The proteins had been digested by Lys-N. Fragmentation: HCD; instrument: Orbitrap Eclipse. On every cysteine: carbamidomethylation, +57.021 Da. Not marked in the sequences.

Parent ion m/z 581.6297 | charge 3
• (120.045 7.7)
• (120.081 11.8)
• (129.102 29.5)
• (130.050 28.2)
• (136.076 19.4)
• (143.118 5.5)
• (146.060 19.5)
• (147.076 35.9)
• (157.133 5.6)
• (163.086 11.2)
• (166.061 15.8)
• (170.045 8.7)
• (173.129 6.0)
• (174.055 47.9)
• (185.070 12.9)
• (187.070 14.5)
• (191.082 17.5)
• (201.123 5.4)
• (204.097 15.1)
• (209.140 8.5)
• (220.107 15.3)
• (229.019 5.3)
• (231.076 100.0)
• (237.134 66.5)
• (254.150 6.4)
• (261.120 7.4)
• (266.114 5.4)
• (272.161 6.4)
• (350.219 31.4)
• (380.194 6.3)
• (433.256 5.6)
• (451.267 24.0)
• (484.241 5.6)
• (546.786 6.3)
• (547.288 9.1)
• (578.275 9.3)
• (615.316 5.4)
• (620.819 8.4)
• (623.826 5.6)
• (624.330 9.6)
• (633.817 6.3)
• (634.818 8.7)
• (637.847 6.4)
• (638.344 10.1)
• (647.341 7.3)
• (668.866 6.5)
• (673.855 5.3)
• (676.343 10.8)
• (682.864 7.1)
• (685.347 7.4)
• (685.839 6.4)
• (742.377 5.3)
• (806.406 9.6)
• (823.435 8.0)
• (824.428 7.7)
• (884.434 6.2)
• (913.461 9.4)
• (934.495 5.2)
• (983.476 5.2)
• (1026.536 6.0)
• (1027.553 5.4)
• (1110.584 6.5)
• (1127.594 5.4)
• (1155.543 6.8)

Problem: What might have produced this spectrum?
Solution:
- KDRSSFYVN[+0.9840]GLTLGGQ - 0.90

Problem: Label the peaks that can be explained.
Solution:
120.081: imm F
130.050: y1-NH3
136.076: imm Y
147.076: y1
187.070: y2-NH3
204.097: y2
254.150: int(GLT-H2O)
261.120: y3
272.161: int(GLT)
578.275: b10(2+)
634.818: b11(2+)
676.343: b12-H2O(2+)
685.347: b12(2+)
742.377: y8-H2O
884.434: b7
1155.543: b10

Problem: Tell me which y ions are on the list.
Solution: y1, y2 and y3.

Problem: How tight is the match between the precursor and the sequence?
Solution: With a calculated m/z of 581.6284, the error comes to +2.2 ppm.

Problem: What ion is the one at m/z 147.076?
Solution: The signal at m/z 147.076 is annotated y1: the last residue (Q), charge 1+.